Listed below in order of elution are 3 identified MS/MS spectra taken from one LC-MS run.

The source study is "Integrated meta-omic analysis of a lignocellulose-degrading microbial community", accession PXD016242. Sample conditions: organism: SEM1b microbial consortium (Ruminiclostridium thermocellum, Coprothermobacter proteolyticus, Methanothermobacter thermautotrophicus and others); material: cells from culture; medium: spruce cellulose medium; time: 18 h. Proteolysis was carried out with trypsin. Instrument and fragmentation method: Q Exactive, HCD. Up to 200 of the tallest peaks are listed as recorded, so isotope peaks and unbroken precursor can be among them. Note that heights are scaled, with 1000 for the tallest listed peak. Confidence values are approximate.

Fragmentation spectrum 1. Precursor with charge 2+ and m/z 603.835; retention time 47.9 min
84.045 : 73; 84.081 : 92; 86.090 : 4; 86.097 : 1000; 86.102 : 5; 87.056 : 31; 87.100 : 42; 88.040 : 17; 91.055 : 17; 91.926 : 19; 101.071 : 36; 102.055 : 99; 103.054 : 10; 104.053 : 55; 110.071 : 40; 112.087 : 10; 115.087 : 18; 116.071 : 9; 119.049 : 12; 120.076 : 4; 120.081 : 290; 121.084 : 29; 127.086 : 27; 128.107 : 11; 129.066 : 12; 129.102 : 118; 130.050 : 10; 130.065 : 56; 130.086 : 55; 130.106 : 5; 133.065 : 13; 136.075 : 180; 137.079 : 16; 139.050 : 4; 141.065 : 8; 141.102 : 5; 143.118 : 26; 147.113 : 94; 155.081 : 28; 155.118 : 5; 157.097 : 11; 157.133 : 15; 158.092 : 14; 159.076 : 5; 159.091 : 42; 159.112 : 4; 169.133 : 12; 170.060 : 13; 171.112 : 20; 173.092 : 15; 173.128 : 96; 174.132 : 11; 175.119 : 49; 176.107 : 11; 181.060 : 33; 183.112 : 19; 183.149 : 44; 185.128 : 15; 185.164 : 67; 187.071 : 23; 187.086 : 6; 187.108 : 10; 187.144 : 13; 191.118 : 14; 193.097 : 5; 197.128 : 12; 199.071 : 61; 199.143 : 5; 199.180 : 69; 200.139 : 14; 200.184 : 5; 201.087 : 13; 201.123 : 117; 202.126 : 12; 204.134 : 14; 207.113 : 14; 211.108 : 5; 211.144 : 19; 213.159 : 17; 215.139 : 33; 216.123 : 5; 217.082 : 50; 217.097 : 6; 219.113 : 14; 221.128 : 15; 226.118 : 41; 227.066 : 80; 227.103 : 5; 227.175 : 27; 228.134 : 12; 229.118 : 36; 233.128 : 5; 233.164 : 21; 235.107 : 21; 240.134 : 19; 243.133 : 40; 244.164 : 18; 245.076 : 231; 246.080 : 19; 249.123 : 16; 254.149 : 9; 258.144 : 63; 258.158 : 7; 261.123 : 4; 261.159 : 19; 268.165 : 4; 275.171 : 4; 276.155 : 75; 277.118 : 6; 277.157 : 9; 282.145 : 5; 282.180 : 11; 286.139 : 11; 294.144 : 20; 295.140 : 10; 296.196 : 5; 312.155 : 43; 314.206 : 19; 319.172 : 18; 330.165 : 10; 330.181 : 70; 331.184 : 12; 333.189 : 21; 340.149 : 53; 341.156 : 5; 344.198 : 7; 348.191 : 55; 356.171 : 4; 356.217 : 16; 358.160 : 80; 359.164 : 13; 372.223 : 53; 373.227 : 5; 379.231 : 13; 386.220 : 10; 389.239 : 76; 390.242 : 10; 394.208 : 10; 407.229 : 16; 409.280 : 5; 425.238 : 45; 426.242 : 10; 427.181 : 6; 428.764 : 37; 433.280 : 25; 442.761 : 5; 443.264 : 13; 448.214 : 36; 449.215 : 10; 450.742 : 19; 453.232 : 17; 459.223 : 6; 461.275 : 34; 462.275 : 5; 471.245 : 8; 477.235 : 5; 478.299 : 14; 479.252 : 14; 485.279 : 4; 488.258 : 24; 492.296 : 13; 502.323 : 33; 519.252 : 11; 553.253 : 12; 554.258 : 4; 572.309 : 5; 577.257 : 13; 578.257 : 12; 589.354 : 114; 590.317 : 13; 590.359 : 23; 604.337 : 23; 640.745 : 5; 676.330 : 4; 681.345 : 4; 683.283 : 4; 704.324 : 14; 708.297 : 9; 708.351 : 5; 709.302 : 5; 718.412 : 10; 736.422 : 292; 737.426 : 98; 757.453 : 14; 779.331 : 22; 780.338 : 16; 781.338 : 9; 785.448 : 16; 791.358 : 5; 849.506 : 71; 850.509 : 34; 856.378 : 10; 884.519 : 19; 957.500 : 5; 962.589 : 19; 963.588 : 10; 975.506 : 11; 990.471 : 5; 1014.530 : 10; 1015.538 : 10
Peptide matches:
- EDLIFSLLEK, 99%
Elemental formula: C56H91N11O18
Calculated mass: 1205.6544 Da
Matched intensity: 64%
Bonds covered: 8 of 9
Precursor neutral mass: 1205.655 Da
Peaks accounted for: 84.045 [immonium E-H2O]; 84.081 [immonium K-NH3]; 86.097 [immonium L/I]; 87.100 [immonium L/I M+1]; 88.040 [immonium D]; 102.055 [a1]; 120.081 [immonium F]; 121.084 [immonium F M+1]; 129.102 [y1-H2O]; 130.086 [y1-NH3]; 147.113 [y1]; 173.128 [internal SL-CO]; 174.132 [internal SL-CO M+1]; 183.112 [internal SL-H2O]; 199.180 [internal LI-CO]; 200.184 [internal LI-CO M+1]; 201.123 [internal SL]; 202.126 [internal SL M+1]; 207.113 [internal FS-CO]; 215.139 [internal LE-CO]; 217.082 [a2]; 217.097 [internal FS-H2O]; 227.066 [b2-H2O]; 227.175 [internal LI]; 229.118 [internal DL]; 233.164 [internal IF-CO]; 235.107 [internal FS]; 243.133 [internal LE]; 245.076 [b2]; 246.080 [b2 M+1]; 258.144 [y2-H2O]; 261.159 [internal IF]; 276.155 [y2]; 277.157 [y2 M+1]; 296.196 [internal SLL-H2O]; 314.206 [internal SLL]; 330.165 [a3]; 330.181 [internal IFS-H2O]; 331.184 [internal IFS-H2O M+1]; 340.149 [b3-H2O]; 341.156 [b3-H2O M+1]; 348.191 [internal IFS]; 356.217 [internal LLE]; 358.160 [b3]; 359.164 [b3 M+1]; 389.239 [y3]; 390.242 [y3 M+1]; 453.232 [b4-H2O]; 461.275 [internal LIFS]; 462.275 [internal LIFS M+1]; 471.245 [b4]; 502.323 [y4]; 589.354 [y5]; 590.359 [y5 M+1]; 718.412 [y6-H2O]; 736.422 [y6]; 737.426 [y6 M+1]; 849.506 [y7]; 850.509 [y7 M+1]; 962.589 [y8]; 963.588 [y8 M+1]

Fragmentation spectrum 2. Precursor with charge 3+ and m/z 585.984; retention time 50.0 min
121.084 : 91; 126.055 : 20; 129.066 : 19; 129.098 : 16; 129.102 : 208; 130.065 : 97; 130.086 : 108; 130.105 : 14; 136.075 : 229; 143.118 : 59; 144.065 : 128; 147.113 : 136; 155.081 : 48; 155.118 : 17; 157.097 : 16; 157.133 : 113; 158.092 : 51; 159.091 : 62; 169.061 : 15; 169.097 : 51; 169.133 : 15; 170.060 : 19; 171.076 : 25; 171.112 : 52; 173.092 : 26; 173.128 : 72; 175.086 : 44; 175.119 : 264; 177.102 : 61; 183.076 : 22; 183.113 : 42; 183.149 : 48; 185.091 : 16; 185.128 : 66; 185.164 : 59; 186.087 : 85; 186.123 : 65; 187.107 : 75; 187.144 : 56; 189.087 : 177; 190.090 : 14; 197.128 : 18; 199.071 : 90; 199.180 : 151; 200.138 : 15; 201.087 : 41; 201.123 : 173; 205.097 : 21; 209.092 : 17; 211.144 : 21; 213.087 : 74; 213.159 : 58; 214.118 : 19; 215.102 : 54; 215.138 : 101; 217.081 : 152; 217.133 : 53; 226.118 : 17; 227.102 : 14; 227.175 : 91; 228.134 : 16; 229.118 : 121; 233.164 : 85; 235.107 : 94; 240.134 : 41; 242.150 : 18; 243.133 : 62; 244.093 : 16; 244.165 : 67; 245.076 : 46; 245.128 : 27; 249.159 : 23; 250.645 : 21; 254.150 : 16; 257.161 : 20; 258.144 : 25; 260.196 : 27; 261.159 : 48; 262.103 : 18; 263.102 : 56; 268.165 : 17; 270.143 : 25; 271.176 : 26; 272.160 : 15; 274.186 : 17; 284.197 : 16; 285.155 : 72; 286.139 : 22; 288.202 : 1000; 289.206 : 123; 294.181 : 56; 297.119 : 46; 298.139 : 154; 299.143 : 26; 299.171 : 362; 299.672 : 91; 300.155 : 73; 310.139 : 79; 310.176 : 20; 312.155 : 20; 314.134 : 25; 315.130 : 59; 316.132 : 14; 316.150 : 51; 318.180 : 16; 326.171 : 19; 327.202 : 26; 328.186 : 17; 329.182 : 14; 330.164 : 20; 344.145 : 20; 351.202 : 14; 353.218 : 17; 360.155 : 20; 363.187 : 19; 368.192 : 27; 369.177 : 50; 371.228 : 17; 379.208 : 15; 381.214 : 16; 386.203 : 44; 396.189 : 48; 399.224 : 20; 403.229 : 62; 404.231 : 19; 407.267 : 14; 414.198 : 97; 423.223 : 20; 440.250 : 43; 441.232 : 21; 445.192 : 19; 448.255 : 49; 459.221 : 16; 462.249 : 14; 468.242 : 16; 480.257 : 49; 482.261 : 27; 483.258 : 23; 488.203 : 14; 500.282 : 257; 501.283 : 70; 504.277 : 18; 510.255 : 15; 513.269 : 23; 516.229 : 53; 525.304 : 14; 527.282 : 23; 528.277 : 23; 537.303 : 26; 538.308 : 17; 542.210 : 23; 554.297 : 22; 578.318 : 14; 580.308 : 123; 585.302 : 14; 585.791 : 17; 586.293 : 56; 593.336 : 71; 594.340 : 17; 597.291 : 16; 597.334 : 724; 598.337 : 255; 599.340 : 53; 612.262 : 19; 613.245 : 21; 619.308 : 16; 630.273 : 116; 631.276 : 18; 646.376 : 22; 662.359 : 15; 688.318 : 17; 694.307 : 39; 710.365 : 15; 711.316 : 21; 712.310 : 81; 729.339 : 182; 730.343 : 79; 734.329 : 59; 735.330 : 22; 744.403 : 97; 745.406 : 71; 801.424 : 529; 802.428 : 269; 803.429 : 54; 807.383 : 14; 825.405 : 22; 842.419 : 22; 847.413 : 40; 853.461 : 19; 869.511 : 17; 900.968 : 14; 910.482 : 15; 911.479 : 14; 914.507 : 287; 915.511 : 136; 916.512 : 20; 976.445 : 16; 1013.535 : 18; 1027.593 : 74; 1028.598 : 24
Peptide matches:
- DTVEANVLLGFPPDLR, 90%
Elemental formula: C79H126N20O25
Calculated mass: 1754.9203 Da
Matched intensity: 66%
Bonds covered: 14 of 15
Precursor neutral mass: 1754.930 Da
Peaks accounted for: 143.118 [internal LG-CO]; 158.092 [y1-NH3]; 171.112 [internal LG]; 173.092 [internal EA-CO]; 173.128 [internal TV-CO]; 175.119 [y1]; 177.102 [internal GF-CO]; 183.076 [internal EA-H2O]; 183.113 [internal TV-H2O]; 185.091 [internal PD-CO]; 185.164 [internal VL-CO]; 186.087 [internal AN]; 186.123 [internal NV-CO]; 189.087 [a2]; 190.090 [a2 M+1]; 199.071 [b2-H2O]; 199.180 [internal LL-CO]; 201.087 [internal EA]; 201.123 [internal TV]; 205.097 [internal GF]; 213.087 [internal PD]; 213.159 [internal VL]; 214.118 [internal NV]; 217.081 [b2]; 217.133 [internal FP-CO]; 227.175 [internal LL]; 229.118 [internal VE]; 245.128 [internal FP]; 250.645 [y4^2]; 271.176 [y2-NH3]; 284.197 [internal LLG]; 285.155 [internal ANV]; 288.202 [y2]; 289.206 [y2 M+1]; 297.119 [internal EAN-H2O]; 298.139 [b3-H2O]; 299.143 [b3-H2O M+1]; 299.171 [y5^2]; 299.672 [y5^2 M+1]; 300.155 [internal VEA]; 310.139 [internal PPD]; 312.155 [internal TVE-H2O]; 315.130 [internal EAN]; 316.132 [internal EAN M+1]; 316.150 [b3]; 318.180 [internal LGF]; 326.171 [internal PDL]; 327.202 [internal NVL]; 330.164 [internal TVE]; 386.203 [y3-NH3]; 403.229 [y3]; 404.231 [y3 M+1]; 414.198 [internal VEAN]; 423.223 [internal PPDL]; 445.192 [b4]; 483.258 [y4-NH3]; 500.282 [y4]; 501.283 [y4 M+1]; 516.229 [b5]; 580.308 [prec-NH3^3]; 597.334 [y5]; 598.337 [y5 M+1]; 599.340 [y5 M+2]; 612.262 [b6-H2O]; 613.245 [b6-NH3]; 630.273 [b6]; 631.276 [b6 M+1]; 712.310 [b7-NH3]; 729.339 [b7]; 730.343 [b7 M+1]; 744.403 [y6]; 745.406 [y6 M+1]; 801.424 [y7]; 802.428 [y7 M+1]; 803.429 [y7 M+2]; 825.405 [b8-NH3]; 842.419 [b8]; 914.507 [y8]; 915.511 [y8 M+1]; 916.512 [y8 M+2]; 1027.593 [y9]; 1028.598 [y9 M+1]

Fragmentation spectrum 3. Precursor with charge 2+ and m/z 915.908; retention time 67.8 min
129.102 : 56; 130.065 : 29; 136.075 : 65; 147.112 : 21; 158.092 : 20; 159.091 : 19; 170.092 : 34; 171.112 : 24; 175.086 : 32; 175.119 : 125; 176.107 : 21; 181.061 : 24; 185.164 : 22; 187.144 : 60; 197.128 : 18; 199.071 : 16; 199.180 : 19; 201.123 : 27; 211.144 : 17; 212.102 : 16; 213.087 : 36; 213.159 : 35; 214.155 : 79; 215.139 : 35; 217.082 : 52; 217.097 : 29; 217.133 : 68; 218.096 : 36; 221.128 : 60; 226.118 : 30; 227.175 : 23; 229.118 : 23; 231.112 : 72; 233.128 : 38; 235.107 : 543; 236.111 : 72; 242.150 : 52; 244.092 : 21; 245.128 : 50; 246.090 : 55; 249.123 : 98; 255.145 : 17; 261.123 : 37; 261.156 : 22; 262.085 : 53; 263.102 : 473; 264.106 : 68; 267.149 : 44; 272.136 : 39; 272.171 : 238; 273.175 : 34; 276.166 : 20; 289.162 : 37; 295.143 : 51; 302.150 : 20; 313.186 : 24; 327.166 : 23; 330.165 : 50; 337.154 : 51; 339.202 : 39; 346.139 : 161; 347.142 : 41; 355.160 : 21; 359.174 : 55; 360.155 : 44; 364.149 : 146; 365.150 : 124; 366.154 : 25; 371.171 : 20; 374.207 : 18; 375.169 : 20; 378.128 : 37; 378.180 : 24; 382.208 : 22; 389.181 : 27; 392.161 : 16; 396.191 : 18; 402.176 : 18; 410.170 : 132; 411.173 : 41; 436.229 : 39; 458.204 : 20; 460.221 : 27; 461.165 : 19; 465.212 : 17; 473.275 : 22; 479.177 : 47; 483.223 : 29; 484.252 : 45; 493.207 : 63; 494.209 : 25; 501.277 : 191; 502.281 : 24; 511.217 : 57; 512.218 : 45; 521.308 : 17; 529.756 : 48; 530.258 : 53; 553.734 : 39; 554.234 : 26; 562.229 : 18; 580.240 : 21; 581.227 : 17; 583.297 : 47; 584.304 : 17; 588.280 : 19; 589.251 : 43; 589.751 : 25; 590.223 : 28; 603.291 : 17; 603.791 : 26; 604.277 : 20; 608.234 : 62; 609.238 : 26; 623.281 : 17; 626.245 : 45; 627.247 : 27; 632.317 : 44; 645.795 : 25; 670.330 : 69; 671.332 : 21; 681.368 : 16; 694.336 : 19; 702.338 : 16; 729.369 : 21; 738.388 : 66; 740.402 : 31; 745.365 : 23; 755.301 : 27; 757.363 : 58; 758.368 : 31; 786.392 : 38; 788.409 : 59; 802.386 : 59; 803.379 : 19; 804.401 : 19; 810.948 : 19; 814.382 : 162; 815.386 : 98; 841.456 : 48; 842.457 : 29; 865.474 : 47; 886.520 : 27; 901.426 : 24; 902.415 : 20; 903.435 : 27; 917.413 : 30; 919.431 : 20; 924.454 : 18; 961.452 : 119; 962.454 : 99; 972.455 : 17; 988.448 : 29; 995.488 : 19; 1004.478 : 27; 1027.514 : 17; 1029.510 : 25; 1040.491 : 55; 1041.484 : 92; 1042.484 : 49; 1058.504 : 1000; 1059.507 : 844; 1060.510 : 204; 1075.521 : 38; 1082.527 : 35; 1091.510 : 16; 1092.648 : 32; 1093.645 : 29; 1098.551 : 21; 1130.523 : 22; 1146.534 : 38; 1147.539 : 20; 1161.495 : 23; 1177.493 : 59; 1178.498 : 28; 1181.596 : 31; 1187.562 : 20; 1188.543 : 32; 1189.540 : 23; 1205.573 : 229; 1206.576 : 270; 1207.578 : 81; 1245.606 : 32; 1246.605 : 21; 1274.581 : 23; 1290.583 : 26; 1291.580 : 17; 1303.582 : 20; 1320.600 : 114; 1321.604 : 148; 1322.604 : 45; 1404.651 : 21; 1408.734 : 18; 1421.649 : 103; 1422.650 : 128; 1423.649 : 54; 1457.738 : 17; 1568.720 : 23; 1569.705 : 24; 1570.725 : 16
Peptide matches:
- DFFTDFPFGSSFFNR, 99%
Elemental formula: C89H111N19O24
Calculated mass: 1829.8049 Da
Matched intensity: 64%
Bonds covered: 13 of 14
Precursor neutral mass: 1829.801 Da
Peaks accounted for: 158.092 [y1-NH3]; 175.119 [y1]; 199.071 [internal TD-H2O]; 217.082 [internal TD]; 217.133 [internal FP-CO]; 221.128 [internal FT-CO]; 231.112 [internal FT-H2O]; 235.107 [a2]; 236.111 [a2 M+1]; 245.128 [internal FP]; 249.123 [internal FT]; 263.102 [b2]; 264.106 [b2 M+1]; 267.149 [internal FF-CO]; 272.136 [y2-NH3]; 289.162 [y2]; 295.143 [internal FF]; 302.150 [internal PFG]; 346.139 [internal FTD-H2O]; 347.142 [internal FTD-H2O M+1]; 360.155 [internal DFP]; 364.149 [internal FTD]; 378.180 [internal FFT-H2O]; 389.181 [internal PFGS]; 392.161 [b3-H2O]; 396.191 [internal FFT]; 410.170 [b3]; 411.173 [b3 M+1]; 436.229 [y3]; 483.223 [a4]; 493.207 [b4-H2O]; 494.209 [b4-H2O M+1]; 511.217 [b4]; 529.756 [y9^2]; 530.258 [y9^2 M+1]; 583.297 [y4]; 584.304 [y4 M+1]; 603.291 [y10^2]; 608.234 [b5-H2O]; 609.238 [b5-H2O M+1]; 623.281 [internal PFGSSF]; 626.245 [b5]; 627.247 [b5 M+1]; 670.330 [y5]; 671.332 [y5 M+1]; 755.301 [b6-H2O]; 757.363 [y6]; 758.368 [y6 M+1]; 814.382 [y7]; 815.386 [y7 M+1]; 961.452 [y8]; 962.454 [y8 M+1]; 1040.491 [y9-H2O]; 1041.484 [y9-NH3]; 1042.484 [y9-NH3 M+1]; 1058.504 [y9]; 1059.507 [y9 M+1]; 1060.510 [y9 M+2]; 1161.495 [b10]; 1187.562 [y10-H2O]; 1188.543 [y10-NH3]; 1189.540 [y10-NH3 M+1]; 1205.573 [y10]; 1206.576 [y10 M+1]; 1207.578 [y10 M+2]; 1303.582 [y11-NH3]; 1320.600 [y11]; 1321.604 [y11 M+1]; 1322.604 [y11 M+2]; 1421.649 [y12]; 1422.650 [y12 M+1]; 1423.649 [y12 M+2]; 1568.720 [y13]